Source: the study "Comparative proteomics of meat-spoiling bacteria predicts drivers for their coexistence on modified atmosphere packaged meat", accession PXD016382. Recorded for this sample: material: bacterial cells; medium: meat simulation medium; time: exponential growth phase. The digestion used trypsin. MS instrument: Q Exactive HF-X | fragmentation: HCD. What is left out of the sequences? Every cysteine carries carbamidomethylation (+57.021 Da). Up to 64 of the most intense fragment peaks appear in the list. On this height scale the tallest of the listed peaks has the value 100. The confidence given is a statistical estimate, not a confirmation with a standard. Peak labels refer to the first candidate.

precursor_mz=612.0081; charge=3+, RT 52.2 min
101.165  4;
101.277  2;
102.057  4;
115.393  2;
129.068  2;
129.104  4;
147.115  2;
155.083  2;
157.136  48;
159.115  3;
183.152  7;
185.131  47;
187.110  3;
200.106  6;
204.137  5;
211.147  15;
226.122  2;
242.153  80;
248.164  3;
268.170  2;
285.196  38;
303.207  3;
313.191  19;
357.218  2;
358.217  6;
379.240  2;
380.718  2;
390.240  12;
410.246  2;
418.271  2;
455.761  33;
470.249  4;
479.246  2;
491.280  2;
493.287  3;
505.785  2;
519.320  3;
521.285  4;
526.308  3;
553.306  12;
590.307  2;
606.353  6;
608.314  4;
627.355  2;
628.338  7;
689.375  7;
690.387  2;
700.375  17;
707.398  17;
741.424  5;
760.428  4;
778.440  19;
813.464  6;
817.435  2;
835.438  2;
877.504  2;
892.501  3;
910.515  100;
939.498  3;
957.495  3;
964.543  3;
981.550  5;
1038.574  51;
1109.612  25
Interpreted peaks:
* 147.115 = y1+ +K
* 248.164 = y2+ +T
* 418.271 = y4+ +GL
* 519.320 = y5+ +T
* 606.353 = y6+ +S
* 707.398 = y7+ +T
* 778.440 = y8+ +A
* 877.504 = y9+ +V
* 964.543 = y10+ +S
* 760.428 = y15++
* 628.338 = b6+
* 741.424 = b7+ +I
* 957.495 = b9+ +ES
* 129.104 = y1-H2O+
* 380.718 = y8-H2O++
* 939.498 = b9-H2O+
* 470.249 = b9-H2O++
* 835.438 = b17-H2O++
* 102.057 = Imm-E
Assignment: AN[Deamidated]KAELIESVATSTGLTK
Match confidence: 60%
Measured neutral mass: 1833.002 Da